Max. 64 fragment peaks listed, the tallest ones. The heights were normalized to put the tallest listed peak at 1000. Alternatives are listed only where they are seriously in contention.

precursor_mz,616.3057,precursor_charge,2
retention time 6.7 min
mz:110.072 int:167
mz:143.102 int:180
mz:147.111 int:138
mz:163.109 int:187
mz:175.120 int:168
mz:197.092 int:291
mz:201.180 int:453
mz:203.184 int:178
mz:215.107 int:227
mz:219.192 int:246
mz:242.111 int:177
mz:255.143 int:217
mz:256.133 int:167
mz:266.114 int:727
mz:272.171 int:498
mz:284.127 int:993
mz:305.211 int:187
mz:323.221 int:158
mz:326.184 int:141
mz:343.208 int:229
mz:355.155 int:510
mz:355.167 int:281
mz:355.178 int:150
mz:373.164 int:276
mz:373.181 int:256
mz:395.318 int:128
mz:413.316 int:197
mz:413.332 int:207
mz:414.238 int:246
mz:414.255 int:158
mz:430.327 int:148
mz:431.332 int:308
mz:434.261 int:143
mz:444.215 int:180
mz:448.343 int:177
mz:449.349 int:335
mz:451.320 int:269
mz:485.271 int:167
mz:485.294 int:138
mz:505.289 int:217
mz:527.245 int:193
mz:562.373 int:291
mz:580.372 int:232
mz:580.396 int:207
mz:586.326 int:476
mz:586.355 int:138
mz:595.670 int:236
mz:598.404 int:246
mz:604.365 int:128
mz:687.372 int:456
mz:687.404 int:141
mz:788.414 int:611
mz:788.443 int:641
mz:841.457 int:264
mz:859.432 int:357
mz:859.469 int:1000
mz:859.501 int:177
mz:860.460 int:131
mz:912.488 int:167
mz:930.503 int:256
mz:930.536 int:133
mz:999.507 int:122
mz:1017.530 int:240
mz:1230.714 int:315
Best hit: [+42.0106]-ATSAATTTAAAPR (confidence 99%)
Molecular formula: C50H86N16O20
Matched intensity: 42%
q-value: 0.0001
Precursor neutral mass: 1230.597 Da
Residues whose order the peaks leave open: A1-T2, T8-A9
Peak labels:
mz,ion
175.120,y1
197.092,b2-18
255.143,y2-17
272.171,y2
284.127,b3-18
326.184,y3-17
343.208,y3
355.155,b4-18
414.238,y4
444.215,b5
527.245,b6-18
586.326,y6
687.372,y7
788.414,y8
841.457,y9-18
859.469,y9
912.488,y10-18
930.503,y10
999.507,y11-18
1017.530,y11

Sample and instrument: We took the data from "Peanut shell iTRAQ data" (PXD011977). The material is from Arachis hypogaea. Conditions of this sample: run type: fraction series; material: shell; extract: high-pH reversed-phase peptide fraction; itraq channels: mixed treatment conditions. The sample was digested using trypsin. Instrument = TripleTOF 5600.